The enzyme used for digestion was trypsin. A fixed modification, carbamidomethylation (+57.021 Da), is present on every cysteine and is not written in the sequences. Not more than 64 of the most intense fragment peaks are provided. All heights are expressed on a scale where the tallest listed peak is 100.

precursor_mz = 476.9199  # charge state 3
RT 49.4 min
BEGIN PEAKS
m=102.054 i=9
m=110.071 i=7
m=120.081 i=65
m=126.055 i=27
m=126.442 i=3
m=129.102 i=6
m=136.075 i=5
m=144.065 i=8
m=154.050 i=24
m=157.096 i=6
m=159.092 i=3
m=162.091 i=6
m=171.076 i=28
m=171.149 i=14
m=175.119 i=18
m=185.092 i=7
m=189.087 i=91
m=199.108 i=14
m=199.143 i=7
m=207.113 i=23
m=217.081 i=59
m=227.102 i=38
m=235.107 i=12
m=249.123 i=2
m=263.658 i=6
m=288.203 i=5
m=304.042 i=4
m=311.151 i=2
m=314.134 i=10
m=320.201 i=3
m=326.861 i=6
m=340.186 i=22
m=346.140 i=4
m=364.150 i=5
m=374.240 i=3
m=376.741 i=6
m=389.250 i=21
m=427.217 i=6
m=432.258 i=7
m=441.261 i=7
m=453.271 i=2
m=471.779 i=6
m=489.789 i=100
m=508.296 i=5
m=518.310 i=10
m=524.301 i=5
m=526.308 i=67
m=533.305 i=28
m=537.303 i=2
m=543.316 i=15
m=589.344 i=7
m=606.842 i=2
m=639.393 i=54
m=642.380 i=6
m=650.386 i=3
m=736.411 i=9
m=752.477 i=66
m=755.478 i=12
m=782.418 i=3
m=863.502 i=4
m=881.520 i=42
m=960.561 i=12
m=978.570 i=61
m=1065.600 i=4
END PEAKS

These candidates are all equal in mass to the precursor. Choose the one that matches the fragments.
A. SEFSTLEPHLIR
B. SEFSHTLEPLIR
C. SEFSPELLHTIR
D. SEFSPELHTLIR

Option C. How many b and y ions does each candidate match? 9 for A, 9 for B, 18 for C and 15 for D.

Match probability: 0.99
Fragment ions: y1+ = 175.119 | y2+ = 288.203 | y3+ = 389.250 | y4+ = 526.308 | y4++ = 263.658 | y5+ = 639.393 | y5++ = 320.201 | y6+ = 752.477 | y6++ = 376.741 | y7+ = 881.520 | y7++ = 441.261 | y8+ = 978.570 | y8++ = 489.789 | y9+ = 1065.600 | y9++ = 533.305 | y10++ = 606.842 | b2+ = 217.081 | b3+ = 364.150 | y4-H2O+ = 508.296 | y7-H2O+ = 863.502 | y7-H2O++ = 432.258 | y8-H2O+ = 960.561 | y9-H2O++ = 524.301 | b3-H2O+ = 346.140 | a2+ = 189.087 | int. SP-CO = 157.096 | int. SP = 185.092 | int. PE-CO = 199.108 | int. FS-CO = 207.113 | int. PE = 227.102 | int. FS = 235.107 | int. SPE = 314.134 | int. PEL = 340.186 | int. SPEL = 427.217 | int. PELL = 453.271 | imm(E) = 102.054 | imm(H) = 110.071 | imm(F) = 120.081